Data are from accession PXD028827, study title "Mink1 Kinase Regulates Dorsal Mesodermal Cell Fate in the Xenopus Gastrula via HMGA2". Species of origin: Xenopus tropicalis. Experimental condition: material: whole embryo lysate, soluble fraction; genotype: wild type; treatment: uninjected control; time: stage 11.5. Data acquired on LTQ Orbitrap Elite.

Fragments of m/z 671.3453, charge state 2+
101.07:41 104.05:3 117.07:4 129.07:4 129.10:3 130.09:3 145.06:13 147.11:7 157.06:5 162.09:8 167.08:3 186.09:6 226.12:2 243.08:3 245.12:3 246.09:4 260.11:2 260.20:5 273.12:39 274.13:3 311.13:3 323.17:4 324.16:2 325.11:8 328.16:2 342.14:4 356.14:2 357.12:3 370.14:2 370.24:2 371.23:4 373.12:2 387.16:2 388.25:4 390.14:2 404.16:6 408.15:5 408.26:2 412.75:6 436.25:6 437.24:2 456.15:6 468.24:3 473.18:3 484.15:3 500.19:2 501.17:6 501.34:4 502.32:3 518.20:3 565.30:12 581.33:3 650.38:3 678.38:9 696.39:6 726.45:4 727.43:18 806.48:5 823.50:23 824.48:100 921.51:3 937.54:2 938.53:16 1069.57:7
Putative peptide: SGQMNPPQ[Deamidated]IQLK [confident]
Molecular formula: C57H96N16O19S
Theoretical neutral mass: 1340.6758 Da
Precursor mass error: +0.2 ppm
Explained intensity: 72%
Measured neutral mass: 1340.676 Da
Fragment matches:
101.07 → imm(Q)
104.05 → imm(M)
117.07 → a2
129.10 → y1-H2O
130.09 → y1-NH3
145.06 → b2
147.11 → y1
186.09 → GQ internal
245.12 → a3
246.09 → MN internal
260.11 → QM internal
260.20 → y2
273.12 → b3
274.13 → b3+i
324.16 → PPQ[Deamidated] internal
370.24 → y3-H2O
371.23 → y3-NH3
388.25 → y3
404.16 → b4
412.75 → y7^2
437.24 → PPQ[Deamidated]I internal
468.24 → PQ[Deamidated]IQ internal
500.19 → b5-H2O
501.17 → b5-NH3
501.34 → y4
518.20 → b5
565.30 → PPQ[Deamidated]IQ internal
581.33 → PQ[Deamidated]IQL internal
678.38 → PPQ[Deamidated]IQL internal
727.43 → y6
824.48 → y7
921.51 → y8-NH3
938.53 → y8
1069.57 → y9